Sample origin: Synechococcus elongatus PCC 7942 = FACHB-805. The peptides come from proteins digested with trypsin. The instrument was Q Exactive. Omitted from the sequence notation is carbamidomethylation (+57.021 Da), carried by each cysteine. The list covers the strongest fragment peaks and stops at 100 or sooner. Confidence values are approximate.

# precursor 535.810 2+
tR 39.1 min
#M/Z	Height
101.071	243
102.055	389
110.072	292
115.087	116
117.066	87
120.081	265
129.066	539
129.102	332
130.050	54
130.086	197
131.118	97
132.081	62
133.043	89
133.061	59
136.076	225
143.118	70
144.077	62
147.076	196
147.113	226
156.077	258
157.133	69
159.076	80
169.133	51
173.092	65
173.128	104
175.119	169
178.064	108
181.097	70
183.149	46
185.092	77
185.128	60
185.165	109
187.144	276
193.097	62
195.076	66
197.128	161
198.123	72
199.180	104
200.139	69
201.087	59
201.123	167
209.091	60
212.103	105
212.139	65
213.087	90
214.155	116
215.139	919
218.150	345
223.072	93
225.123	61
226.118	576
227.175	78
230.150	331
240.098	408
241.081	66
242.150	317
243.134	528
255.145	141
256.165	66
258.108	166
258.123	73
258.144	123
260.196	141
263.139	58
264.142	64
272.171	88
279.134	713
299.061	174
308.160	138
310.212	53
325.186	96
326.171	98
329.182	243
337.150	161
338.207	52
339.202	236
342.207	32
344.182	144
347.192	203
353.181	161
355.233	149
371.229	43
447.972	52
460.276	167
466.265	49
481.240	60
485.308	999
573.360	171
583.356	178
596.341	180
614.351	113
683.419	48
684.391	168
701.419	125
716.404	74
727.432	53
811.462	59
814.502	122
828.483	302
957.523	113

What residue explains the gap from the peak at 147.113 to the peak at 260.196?
It works out to 113.083, which fits leucine or isoleucine (L/I) (residue mass 113.084).

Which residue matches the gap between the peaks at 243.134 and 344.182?
Between the peaks lies a gap of 101.048, matching threonine (T), for which the residue mass is 101.048.

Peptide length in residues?
Its length is 9 residues.

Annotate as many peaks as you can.
y1 +K	147.11
y2 +L	260.20
y4 +PQ	485.31
y5 +E	614.35
y6 +L	727.43
y7 +T	828.48
y8 +E	957.52
b2 +IE	243.13
b3 +T	344.18
y1-H2O	129.10
y1-NH3	130.09
y3-NH3	371.23
y5-H2O	596.34
y7-NH3	811.46
b2-H2O	225.12
b3-H2O	326.17
a2	215.14
int. PQL	339.20
Q immonium	101.07
E immonium	102.06

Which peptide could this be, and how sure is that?
IETLEPQLK
ID confidence: high

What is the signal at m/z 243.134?
You are looking at b2 at m/z 243.134, which corresponds to the first 2 residues (IE), charge 1+.

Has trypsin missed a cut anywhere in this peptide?
Missed cleavages: none.

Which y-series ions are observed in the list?
y1, y2, y4, y5, y6, y7 and y8.

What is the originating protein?
Glutamyl-tRNA(Gln) amidotransferase subunit A (gatA, Q31LC2), residues 29 to 37 (not unique: other genes encoding it, 1).